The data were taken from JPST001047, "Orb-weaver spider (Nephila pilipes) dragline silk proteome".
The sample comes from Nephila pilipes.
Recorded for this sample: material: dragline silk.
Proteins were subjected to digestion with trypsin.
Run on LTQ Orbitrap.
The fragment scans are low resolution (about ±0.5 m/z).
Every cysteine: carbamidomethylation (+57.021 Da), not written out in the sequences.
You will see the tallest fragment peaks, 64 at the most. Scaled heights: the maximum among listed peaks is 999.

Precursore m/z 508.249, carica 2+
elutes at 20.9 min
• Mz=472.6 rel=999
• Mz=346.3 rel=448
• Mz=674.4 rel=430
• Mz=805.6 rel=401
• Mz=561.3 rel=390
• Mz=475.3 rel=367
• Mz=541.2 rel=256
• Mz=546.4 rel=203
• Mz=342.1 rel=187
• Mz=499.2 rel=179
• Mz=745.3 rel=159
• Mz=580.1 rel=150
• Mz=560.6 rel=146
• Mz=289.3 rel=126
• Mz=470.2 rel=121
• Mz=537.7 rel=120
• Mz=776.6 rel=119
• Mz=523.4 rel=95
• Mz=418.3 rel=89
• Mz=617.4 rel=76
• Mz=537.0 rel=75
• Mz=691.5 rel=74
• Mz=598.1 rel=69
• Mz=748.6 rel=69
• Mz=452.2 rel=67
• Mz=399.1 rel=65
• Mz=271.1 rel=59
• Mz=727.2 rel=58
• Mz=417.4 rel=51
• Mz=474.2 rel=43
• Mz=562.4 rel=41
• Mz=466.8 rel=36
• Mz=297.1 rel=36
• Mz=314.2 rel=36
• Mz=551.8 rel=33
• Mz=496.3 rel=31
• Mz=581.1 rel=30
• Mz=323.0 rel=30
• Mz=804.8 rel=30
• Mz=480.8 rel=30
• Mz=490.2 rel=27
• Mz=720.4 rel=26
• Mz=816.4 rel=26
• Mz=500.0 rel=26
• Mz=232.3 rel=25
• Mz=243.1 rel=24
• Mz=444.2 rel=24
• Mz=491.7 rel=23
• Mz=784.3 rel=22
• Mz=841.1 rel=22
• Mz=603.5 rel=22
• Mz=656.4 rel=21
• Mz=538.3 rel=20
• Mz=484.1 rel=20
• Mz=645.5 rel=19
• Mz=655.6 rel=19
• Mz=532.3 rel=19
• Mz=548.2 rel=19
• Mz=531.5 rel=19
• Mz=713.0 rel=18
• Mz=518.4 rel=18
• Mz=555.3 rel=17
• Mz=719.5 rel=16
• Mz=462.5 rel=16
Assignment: GAAAAGAAGEGGR 99%
Modified residues: none
Calculated monoisotopic mass: 1014.4843 Da
Explained intensity: 32%
Bonds covered: 9 of 12
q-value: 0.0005
Observed mass: 1014.483 Da
Termini: one end was not made by the enzyme
Residues whose order the peaks leave open: G1-A3, G12-R13
Peak identities:
m/z 232.3: y2
m/z 289.3: y3
m/z 342.1: b5
m/z 418.3: y4
m/z 470.2: b7
m/z 475.3: y5
m/z 499.2: parent-H2O++
m/z 523.4: b8-H2O
m/z 546.4: y6
m/z 617.4: y7
m/z 656.4: y8-H2O
m/z 674.4: y8
m/z 745.3: y9
m/z 816.4: y10